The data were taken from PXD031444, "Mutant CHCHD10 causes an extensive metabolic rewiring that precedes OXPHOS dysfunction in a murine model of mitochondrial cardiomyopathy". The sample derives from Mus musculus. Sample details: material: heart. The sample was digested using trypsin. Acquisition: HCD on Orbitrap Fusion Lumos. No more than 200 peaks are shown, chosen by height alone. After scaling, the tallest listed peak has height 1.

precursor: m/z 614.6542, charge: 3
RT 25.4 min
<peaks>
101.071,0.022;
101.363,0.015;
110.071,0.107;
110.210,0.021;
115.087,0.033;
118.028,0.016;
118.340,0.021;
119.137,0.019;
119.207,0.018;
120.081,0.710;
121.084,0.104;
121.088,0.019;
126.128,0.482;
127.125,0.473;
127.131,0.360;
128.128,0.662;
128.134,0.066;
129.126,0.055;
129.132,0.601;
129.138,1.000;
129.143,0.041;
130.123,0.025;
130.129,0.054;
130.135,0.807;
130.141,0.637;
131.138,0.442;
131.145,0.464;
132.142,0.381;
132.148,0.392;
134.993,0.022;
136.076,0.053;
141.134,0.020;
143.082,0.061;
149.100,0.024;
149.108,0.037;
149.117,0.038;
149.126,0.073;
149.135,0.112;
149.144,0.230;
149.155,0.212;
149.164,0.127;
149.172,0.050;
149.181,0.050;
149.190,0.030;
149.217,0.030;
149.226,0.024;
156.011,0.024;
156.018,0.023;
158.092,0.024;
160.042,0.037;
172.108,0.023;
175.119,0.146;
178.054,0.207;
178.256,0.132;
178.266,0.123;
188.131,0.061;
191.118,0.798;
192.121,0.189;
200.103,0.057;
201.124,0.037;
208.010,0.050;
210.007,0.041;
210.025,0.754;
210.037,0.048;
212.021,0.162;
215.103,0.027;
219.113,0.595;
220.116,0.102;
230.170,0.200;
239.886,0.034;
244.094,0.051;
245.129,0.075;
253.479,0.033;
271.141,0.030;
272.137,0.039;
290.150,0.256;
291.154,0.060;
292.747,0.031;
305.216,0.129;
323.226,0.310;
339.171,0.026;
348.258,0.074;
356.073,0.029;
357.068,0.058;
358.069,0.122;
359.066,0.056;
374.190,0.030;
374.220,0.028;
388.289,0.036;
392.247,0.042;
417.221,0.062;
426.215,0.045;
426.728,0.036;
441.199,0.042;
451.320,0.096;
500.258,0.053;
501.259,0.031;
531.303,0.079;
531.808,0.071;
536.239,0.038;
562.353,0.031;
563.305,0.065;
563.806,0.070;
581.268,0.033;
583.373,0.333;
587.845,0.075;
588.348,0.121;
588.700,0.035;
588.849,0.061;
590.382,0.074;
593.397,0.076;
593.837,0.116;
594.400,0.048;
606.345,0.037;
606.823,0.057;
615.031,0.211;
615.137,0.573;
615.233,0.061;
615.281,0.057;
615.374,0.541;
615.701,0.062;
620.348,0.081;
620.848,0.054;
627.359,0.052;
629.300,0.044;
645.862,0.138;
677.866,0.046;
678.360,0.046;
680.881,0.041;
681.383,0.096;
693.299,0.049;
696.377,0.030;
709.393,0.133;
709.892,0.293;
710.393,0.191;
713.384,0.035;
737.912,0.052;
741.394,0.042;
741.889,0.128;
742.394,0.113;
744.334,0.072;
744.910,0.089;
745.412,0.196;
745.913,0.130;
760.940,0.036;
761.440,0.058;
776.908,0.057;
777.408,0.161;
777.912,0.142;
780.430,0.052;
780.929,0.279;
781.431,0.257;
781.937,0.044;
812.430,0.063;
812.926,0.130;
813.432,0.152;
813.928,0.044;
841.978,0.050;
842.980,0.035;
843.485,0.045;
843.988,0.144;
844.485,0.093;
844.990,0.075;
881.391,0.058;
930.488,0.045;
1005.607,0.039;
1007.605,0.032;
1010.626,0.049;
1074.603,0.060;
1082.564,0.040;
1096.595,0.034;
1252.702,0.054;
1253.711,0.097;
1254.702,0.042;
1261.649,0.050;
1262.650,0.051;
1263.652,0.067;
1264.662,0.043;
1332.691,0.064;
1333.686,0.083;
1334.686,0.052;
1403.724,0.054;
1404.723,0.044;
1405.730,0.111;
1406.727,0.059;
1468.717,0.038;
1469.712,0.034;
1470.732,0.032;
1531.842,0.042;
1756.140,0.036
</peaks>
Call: AFAAGADIK(tmtpro)EM(ox)QNR
Estimated probability: 0.99
Modifications: a TMTpro tag on K9 and oxidation on M11 | Monoisotopic mass: 1840.9426 Da | Share of listed intensity explained: 49% | Bonds covered: 8 of 13 | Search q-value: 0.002 | Observed mass: 1840.941 Da | Order not fixed by the main ion series: A1-F2, G5-I8, E10-M11
Peak annotations:
- y1, 175.119
- y3, 417.221
- y5, 693.299
- y6 2+, 563.305
- y10 2+, 741.394
- y11 2+, 776.908
- y12 2+, 812.430
- b2, 219.113
- b3, 290.150
- b12 2+, 777.408
- y1-NH3, 158.092
- y4-CH4SO, 500.258
- y5-CH4SO, 629.300
- y6-CH4SO 2+, 531.303
- y10-CH4SO 2+, 709.393
- y11-CH4SO 2+, 744.910
- y12-CH4SO 2+, 780.430
- b3-H2O, 272.137
- a2, 191.118
- internal-AAG, 200.103
- internal-GAD, 244.094
- internal-AAGA, 271.141
- imm Q, 101.071
- imm F, 120.081
- whole tag, 305.216
- tag reporter, 126.128
- tag reporter, 127.125
- tag reporter, 127.131
- tag reporter, 128.128
- tag reporter, 128.134
- tag reporter, 129.126
- tag reporter, 129.132
- tag reporter, 129.138
- tag reporter, 129.143
- tag reporter, 130.129
- tag reporter, 130.135
- tag reporter, 130.141
- tag reporter, 131.138
- tag reporter, 131.145
- tag reporter, 132.142
- tag reporter, 132.148
- imm F isotope, 121.084
- a2 isotope, 192.121
- b2 isotope, 220.116
- b3 isotope, 291.154
- y4-CH4SO isotope, 501.259
- y6-CH4SO 2+ isotope, 531.808
- y6 2+ isotope, 563.806
- b12 2+ isotope, 777.912